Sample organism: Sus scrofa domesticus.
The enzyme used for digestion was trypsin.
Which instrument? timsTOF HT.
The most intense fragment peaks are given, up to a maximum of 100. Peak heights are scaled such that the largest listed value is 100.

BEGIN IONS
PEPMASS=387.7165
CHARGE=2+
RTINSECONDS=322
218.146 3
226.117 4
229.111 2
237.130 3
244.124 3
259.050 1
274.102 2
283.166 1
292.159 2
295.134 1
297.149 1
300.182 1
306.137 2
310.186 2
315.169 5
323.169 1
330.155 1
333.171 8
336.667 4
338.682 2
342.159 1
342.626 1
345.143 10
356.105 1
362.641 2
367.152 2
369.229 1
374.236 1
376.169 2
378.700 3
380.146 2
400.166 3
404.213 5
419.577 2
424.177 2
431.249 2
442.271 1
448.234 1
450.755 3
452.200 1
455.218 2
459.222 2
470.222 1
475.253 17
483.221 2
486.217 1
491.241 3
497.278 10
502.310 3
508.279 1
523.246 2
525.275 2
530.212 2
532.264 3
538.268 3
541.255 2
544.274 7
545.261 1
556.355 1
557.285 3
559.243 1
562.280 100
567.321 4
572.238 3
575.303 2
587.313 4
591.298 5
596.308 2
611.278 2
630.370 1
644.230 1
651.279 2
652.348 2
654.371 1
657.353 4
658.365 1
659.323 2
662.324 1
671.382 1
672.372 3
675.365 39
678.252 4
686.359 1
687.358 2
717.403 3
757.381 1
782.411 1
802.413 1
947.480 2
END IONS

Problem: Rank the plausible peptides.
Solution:
* VLSAADKA (very strong)

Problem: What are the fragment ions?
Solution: 218.15 y2 +KA; 333.17 y3 +D; 404.21 y4 +A; 475.25 y5 +A; 562.28 y6 +S; 675.37 y7 +L; 442.27 b5; 557.29 b6 +D; 315.17 y3-18; 544.27 y6-18; 545.26 y6-17; 657.35 y7-18

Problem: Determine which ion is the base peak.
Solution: The ion y6 accounts for m/z 562.280: the last 6 residues (SAADKA), charge 1+.

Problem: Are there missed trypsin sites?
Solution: 1, located after K7.

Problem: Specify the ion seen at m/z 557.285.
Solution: The ion b6 accounts for m/z 557.285: the first 6 residues (VLSAAD), charge 1+.